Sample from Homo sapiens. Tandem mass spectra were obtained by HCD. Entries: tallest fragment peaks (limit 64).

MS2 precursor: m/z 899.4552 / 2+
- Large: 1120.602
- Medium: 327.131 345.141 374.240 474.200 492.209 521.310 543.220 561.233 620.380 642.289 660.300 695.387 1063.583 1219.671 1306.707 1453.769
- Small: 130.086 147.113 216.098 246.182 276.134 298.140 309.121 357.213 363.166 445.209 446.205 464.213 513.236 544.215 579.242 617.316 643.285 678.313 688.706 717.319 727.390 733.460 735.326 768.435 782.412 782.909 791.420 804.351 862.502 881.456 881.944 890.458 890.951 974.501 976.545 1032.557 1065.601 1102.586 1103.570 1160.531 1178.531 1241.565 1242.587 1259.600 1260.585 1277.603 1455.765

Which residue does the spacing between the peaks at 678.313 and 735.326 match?
The spacing comes out at 57.013. That corresponds to glycine (G), residue mass 57.021.

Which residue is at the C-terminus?
That is lysine (K).

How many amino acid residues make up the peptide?
Length: 16 residues.

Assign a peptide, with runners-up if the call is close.
  ESQFSVGSNELVFQVK 99%

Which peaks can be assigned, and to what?
130.09 is y1-NH3 | 147.11 is y1 | 216.10 is internal SQ | 246.18 is y2 | 276.13 is internal QF | 327.13 is b3-H2O | 345.14 is b3 | 357.21 is y3-NH3 | 363.17 is internal SQF | 374.24 is y3 | 464.21 is a4 | 474.20 is b4-H2O | 492.21 is b4 | 521.31 is y4 | 561.23 is b5-H2O | 579.24 is b5 | 620.38 is y5 | 660.30 is b6-H2O | 678.31 is b6 | 717.32 is b7-H2O | 727.39 is y13^2 | 733.46 is y6 | 735.33 is b7 | 782.41 is y14-H2O^2 | 782.91 is y14-NH3^2 | 791.42 is y14^2 | 804.35 is b8-H2O | 862.50 is y7 | 890.46 is prec-H2O^2 | 890.95 is prec-NH3^2 | 976.55 is y8 | 1063.58 is y9 | 1102.59 is y10-H2O | 1103.57 is y10-NH3 | 1120.60 is y10 | 1160.53 is b11-H2O | 1178.53 is b11 | 1219.67 is y11 | 1259.60 is b12-H2O | 1260.59 is b12-NH3 | 1277.60 is b12 | 1306.71 is y12 | 1453.77 is y13

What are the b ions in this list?
b3, b4, b5, b6, b7, b11 and b12.

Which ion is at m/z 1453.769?
The peak at m/z 1453.769 is y13: the last 13 residues (FSVGSNELVFQVK), charge 1+.

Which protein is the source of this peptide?
Signal transducer and activator of transcription 5A (STAT5A, P42229), residues 445 to 460.